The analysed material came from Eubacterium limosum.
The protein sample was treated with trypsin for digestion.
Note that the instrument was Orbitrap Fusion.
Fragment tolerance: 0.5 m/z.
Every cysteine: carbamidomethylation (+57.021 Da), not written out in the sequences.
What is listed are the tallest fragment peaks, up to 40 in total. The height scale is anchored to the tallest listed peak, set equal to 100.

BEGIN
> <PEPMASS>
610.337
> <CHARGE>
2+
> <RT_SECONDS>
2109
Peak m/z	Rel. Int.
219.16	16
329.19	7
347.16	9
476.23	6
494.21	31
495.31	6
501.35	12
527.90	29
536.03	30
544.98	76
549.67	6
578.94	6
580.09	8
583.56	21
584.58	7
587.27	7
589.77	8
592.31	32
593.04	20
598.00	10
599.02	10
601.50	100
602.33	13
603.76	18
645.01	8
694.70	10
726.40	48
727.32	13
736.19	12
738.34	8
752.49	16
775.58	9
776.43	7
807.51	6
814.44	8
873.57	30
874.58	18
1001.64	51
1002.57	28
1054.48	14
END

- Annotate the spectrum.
  y(2) at 219.16, y(3) at 347.16, y(4) at 494.21, b(6) at 726.40, b(7) at 873.57, b(8) at 1001.64, b(8)^2 at 501.35, b(9)^2 at 544.98, y(3)-H2O at 329.19, y(4)-H2O at 476.23, precursor-H2O^2 at 601.50, y(4)+i at 495.31, b(6)+i at 727.32, b(7)+i at 874.58, b(8)+i at 1002.57

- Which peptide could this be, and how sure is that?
  * RVLDELFQSI: confident

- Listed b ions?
  b6, b7, b8 and b9.

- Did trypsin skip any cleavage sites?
  The chain stayed uncut after R1, which makes 1.

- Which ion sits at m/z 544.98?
  The peak at m/z 544.98 comes from b(9)^2, that is, the first 9 residues (RVLDELFQS), charge 2+.